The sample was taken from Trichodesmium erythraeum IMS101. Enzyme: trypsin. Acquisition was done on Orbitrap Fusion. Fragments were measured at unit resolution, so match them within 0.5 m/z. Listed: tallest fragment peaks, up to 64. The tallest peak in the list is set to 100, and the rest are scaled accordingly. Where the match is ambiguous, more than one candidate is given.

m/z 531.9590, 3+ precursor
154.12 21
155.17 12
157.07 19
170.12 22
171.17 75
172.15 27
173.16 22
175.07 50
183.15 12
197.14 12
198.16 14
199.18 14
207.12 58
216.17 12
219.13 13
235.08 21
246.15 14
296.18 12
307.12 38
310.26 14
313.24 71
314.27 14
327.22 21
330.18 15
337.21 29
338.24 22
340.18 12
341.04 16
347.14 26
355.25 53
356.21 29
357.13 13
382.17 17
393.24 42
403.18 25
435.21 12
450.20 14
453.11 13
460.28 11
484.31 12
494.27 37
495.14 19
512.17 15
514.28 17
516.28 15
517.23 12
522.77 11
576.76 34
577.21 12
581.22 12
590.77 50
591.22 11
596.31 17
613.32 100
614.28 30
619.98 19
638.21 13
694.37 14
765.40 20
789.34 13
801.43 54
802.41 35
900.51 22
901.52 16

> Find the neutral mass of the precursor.
1592.855 Da, where the mass equals 3 times (m/z − 1.00728).

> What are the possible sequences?
- SFFAQLVSTPILDR [0.99]

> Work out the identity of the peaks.
| m/z | ion |
|---|---|
| 613.32 | y5 |
| 207.12 | a2 |
| 801.43 | y7 |
| 175.07 | y1 |
| 307.12 | y5++ |
| 802.41 | y7 13C |
| 614.28 | y5 13C |
| 403.18 | y3 |
| 900.51 | y8 |
| 235.08 | b2 |
| 157.07 | y1-H2O |
| 596.31 | b11++ or y5-NH3 |
| 382.17 | b3 |
| 901.52 | y8 13C |
| 516.28 | y4 |
| 694.37 | b6 |
| 453.11 | b4 |
| 581.22 | b5 |
| 435.21 | b4-H2O |

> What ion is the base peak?
m/z 613.32 is due to y5, that is, the last 5 residues (PILDR), charge 1+.

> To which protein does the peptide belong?
Alpha/beta hydrolase fold (Tery_3663, Q10YE9), residues 152 to 165.